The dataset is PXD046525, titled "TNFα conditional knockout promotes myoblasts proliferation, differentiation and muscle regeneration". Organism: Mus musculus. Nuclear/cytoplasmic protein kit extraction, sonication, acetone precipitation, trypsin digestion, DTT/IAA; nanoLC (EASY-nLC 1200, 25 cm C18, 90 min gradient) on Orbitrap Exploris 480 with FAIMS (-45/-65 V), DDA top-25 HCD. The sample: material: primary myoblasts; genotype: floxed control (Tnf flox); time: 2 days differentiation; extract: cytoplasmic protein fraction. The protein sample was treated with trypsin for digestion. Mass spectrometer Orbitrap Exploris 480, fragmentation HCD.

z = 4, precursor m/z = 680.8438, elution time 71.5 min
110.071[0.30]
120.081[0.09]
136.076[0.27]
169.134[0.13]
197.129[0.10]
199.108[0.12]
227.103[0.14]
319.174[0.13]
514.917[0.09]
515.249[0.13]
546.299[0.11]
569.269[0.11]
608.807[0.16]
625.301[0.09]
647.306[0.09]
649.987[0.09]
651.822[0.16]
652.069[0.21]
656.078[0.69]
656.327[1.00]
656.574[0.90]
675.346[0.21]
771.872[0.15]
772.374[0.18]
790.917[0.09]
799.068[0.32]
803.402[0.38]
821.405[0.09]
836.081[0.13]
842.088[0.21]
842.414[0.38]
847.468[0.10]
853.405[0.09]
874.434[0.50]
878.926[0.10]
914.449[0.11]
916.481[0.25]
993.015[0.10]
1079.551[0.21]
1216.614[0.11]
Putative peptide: VPESGEHYELHLLHYLQENLGSR (99%)
Chemical formula: C121H182N34O38
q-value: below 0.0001
Order not fixed by the main ion series: S4-H7, Y8-L13, N19-L20, G21-R23
Peak assignments: [(110.071, "imm H"), (136.076, "imm Y"), (169.134, "a2"), (197.129, "b2"), (199.108, "PE-28 internal"), (227.103, "PE internal"), (319.174, "y3"), (546.299, "y5"), (608.807, "y10^2+"), (656.078, "y22^4+"), (656.327, "y22^4+ isotope"), (656.574, "y22^4+ 2nd isotope"), (675.346, "y6"), (799.068, "y20^3+"), (803.402, "y7"), (821.405, "b14^2+"), (842.088, "y21^3+"), (874.434, "y22^3+"), (916.481, "y8"), (993.015, "y16^2+"), (1079.551, "y9"), (1216.614, "y10")]